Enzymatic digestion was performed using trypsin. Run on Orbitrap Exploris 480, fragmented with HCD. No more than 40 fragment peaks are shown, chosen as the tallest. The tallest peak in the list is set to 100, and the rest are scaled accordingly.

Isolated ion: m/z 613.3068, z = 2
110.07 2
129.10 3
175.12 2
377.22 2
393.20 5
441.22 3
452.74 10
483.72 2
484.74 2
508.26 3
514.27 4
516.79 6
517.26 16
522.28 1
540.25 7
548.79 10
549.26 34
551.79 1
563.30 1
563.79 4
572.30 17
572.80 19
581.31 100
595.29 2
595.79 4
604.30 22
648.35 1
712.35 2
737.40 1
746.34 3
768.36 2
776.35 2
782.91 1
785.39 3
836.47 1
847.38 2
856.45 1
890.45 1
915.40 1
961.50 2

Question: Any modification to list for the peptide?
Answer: Modified: yes (oxidation on M8).

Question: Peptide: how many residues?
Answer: Residues: 9.

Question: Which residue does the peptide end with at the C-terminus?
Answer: Lysine (K).

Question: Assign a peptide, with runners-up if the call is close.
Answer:
  ELRDRDFM[Oxidation]K, 99%

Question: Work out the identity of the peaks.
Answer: 441.22 is y3 | 712.35 is y5 | 548.79 is y8^2 | 514.27 is b4 | 785.39 is b6 | 393.20 is b6^2 | 540.25 is b8^2 | 129.10 is y1-18 | 377.22 is y3-64 | 648.35 is y5-64 | 516.79 is y8-64^2 | 768.36 is b6-17 | 581.31 is p-64^2 | 604.30 is p-18^2

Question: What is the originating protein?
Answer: Large ribosomal subunit protein uL14 (rplN, A0A8S0WWB0), residues 105 to 113.